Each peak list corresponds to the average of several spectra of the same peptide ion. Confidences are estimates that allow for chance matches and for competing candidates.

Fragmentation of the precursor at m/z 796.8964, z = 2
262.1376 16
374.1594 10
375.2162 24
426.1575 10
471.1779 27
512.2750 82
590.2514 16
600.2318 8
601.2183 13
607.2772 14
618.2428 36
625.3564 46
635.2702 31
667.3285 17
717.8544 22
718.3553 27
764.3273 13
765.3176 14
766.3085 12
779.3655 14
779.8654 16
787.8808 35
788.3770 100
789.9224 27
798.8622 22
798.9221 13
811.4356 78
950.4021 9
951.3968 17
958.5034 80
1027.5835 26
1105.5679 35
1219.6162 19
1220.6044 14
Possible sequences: {"TGTNNFFWIHLDK": "99%"}
Modifications: none | Chemical formula: C75H105N19O20 | Share of listed intensity explained: 82% | Backbone bonds with an ion: 10 of 12 | Stretches of unproven order: T1-G2, D12-K13
Identified fragments: 262.1376 = y2+, 374.1594 = b4+, 375.2162 = y3+, 471.1779 = b5-NH3+, 512.2750 = y4+, 607.2772 = a6+, 618.2428 = b6-NH3+, 625.3564 = y5+, 635.2702 = b6+, 667.3285 = y10++, 717.8544 = y11++, 718.3553 = y11++ M+1, 764.3273 = b7-H2O+, 765.3176 = b7-NH3+, 766.3085 = b7-NH3+ M+1, 787.8808 = precursor-H2O++, 788.3770 = precursor-NH3++, 811.4356 = y6+, 950.4021 = b8-H2O+, 951.3968 = b8-NH3+, 958.5034 = y7+, 1105.5679 = y8+, 1219.6162 = y9+, 1220.6044 = y9+ M+1

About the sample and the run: Sample organism: Zea mays. The peptide ions were fragmented by CID.